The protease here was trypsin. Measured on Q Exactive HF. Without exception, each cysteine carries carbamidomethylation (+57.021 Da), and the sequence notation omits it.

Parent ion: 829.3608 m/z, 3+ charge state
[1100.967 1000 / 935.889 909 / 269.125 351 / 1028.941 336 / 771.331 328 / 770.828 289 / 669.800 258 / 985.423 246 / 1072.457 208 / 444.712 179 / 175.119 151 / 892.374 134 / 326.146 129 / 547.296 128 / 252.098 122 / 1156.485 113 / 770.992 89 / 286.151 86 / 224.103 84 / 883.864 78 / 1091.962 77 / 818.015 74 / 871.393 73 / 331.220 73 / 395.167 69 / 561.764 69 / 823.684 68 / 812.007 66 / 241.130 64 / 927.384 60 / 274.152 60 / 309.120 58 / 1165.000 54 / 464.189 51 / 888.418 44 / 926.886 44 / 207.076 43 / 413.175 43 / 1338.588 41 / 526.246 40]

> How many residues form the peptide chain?
Its length is 22 residues.

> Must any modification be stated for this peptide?
Yes. Modification(s): citrullination on R1.

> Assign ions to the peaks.
1100.967 -> y20++, 935.889 -> y16++, 269.125 -> b2-NH3, 1028.941 -> y18++, 771.331 -> y13++ isotope, 770.828 -> y13++, 669.800 -> y11++, 985.423 -> y17++, 1072.457 -> y19++, 444.712 -> y7++, 175.119 -> y1, 892.374 -> y15++, 326.146 -> b3-NH3, 547.296 -> y4, 1156.485 -> b21++, 286.151 -> b2, 883.864 -> y15-NH3++, 1091.962 -> y20-H2O++, 871.393 -> y7-NH3, 331.220 -> y2, 561.764 -> y9++, 823.684 -> parent-NH3+++, 927.384 -> y16-NH3++, 274.152 -> y4++, 1165.000 -> y21++, 888.418 -> y7, 926.886 -> y16-H2O++, 413.175 -> b4-NH3, 1338.588 -> y11, 526.246 -> y8++

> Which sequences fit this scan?
#1 R(+0.98)QGSSVSQDSDSEAYPEDSERR, very likely, 90%

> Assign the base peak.
For m/z 1100.967, the assignment is y20++: the last 20 residues (GSSVSQDSDSEAYPEDSERR), charge 2+.